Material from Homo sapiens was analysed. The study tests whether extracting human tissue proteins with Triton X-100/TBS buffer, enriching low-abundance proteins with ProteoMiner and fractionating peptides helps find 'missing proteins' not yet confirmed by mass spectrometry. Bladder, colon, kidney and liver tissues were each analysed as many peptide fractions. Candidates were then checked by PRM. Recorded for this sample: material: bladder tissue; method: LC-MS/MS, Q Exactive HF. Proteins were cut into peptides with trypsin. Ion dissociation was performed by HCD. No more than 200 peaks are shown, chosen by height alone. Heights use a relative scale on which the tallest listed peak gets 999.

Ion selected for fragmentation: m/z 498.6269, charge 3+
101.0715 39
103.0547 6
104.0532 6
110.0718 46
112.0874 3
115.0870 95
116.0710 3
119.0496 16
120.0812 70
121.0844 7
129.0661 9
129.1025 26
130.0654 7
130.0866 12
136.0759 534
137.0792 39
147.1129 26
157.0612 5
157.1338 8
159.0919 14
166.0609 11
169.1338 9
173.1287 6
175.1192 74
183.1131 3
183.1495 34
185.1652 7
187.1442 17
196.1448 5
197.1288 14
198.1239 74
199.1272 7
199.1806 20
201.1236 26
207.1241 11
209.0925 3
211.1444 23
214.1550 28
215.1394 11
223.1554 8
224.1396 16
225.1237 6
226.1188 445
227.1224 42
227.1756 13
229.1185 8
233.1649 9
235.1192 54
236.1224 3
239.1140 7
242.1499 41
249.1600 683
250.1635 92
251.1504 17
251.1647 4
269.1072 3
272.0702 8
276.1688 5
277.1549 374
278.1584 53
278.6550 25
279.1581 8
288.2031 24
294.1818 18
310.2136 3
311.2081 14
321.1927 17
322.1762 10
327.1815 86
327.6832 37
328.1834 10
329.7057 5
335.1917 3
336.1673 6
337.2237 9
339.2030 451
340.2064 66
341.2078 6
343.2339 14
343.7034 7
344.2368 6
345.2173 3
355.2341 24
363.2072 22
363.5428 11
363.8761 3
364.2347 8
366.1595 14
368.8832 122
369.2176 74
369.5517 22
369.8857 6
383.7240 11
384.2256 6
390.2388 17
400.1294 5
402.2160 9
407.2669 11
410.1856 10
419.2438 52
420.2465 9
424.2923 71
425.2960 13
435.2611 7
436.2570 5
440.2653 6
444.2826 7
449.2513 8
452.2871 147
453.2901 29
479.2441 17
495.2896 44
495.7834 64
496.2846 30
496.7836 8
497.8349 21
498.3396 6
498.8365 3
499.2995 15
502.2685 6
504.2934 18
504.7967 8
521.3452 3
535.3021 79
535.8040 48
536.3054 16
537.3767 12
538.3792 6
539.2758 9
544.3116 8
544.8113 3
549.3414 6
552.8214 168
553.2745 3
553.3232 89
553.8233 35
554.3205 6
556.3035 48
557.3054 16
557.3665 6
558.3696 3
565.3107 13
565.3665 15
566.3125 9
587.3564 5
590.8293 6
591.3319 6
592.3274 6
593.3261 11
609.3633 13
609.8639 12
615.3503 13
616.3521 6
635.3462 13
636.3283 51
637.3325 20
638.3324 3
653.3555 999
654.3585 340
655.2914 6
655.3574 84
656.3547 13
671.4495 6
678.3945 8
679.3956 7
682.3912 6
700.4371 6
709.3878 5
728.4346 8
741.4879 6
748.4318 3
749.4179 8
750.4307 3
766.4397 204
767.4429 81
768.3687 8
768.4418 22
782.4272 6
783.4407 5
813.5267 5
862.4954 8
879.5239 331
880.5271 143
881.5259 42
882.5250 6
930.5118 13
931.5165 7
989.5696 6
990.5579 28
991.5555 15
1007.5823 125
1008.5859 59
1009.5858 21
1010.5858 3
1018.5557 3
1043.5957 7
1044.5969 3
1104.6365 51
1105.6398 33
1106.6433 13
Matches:
#1 LYLPQLIPHMLR | almost certain, 99%
Mods: none
Elemental formula: C71H116N18O15S
Theoretical neutral mass: 1492.8588 Da
Precursor mass error: +0.0 ppm
Explained intensity: 85%
Bond coverage: 10 of 11
Protein: Serine/threonine-protein kinase mTOR (MTOR, P42345)
Location: 1069-1080
Species: Homo sapiens
Neutral mass: 1492.859 Da
Order taken from the database: L1-Y2
Identified fragments: 101.0715 (imm. Q); 104.0532 (imm. M); 110.0718 (imm. H); 112.0874 (imm. R-NH3); 136.0759 (imm. Y); 137.0792 (imm. Y M+1); 175.1192 (y1); 183.1495 (int(LP-CO)); 198.1239 (int(PQ-CO)); 199.1272 (int(PQ-CO) M+1); 199.1806 (int(LI-CO)); 207.1241 (int(PH-CO)); 211.1444 (int(LP)); 214.1550 (int(QL-CO)); 226.1188 (int(PQ)); 227.1224 (int(PQ) M+1); 227.1756 (int(LI)); 235.1192 (int(PH)); 236.1224 (int(PH) M+1); 242.1499 (int(QL)); 249.1600 (a2); 250.1635 (a2 M+1); 251.1647 (a2 M+2); 269.1072 (int(HM)); 277.1549 (b2); 278.1584 (b2 M+1); 278.6550 (y4++); 279.1581 (y4++ M+1); 288.2031 (y2); 327.1815 (y5++); 327.6832 (y5++ M+1); 328.1834 (y5++ M+2); 339.2030 (int(LPQ)); 340.2064 (int(LPQ) M+1); 341.2078 (int(LPQ) M+2); 355.2341 (int(QLI)); 366.1595 (int(PHM)); 368.8832 (y9+++); 369.2176 (y9+++ M+1); 369.5517 (y9+++ M+2); 369.8857 (y9+++ M+3); 383.7240 (y6++); 384.2256 (y6++ M+1); 390.2388 (b3); 402.2160 (y3-NH3); 419.2438 (y3); 420.2465 (y3 M+1); 440.2653 (y7++); 452.2871 (int(LPQL)); 453.2901 (int(LPQL) M+1); 479.2441 (int(IPHM)); 495.7834 (y8-NH3++); 496.2846 (y8-NH3++ M+1); 496.7836 (y8-NH3++ M+2); 502.2685 (int(YLPQ)); 504.2934 (y8++); 504.7967 (y8++ M+1); 539.2758 (y4-NH3); 544.3116 (y9-NH3++); 544.8113 (y9-NH3++ M+1); 549.3414 (int(PQLIP)); 552.8214 (y9++); 553.3232 (y9++ M+1); 553.8233 (y9++ M+2); 554.3205 (y9++ M+3); 556.3035 (y4); 557.3054 (y4 M+1); 587.3564 (a5); 609.3633 (y10++); 609.8639 (y10++ M+1); 615.3503 (b5); 616.3521 (b5 M+1); 636.3283 (y5-NH3); 637.3325 (y5-NH3 M+1); 638.3324 (y5-NH3 M+2); 653.3555 (y5); 654.3585 (y5 M+1); 655.3574 (y5 M+2); 656.3547 (y5 M+3); 700.4371 (a6); 728.4346 (b6); 749.4179 (y6-NH3); 766.4397 (y6); 767.4429 (y6 M+1); 768.4418 (y6 M+2); 862.4954 (y7-NH3); 879.5239 (y7); 880.5271 (y7 M+1); 881.5259 (y7 M+2); 882.5250 (y7 M+3); 990.5579 (y8-NH3); 991.5555 (y8-NH3 M+1); 1007.5823 (y8); 1008.5859 (y8 M+1); 1009.5858 (y8 M+2); 1010.5858 (y8 M+3); 1104.6365 (y9); 1105.6398 (y9 M+1); 1106.6433 (y9 M+2)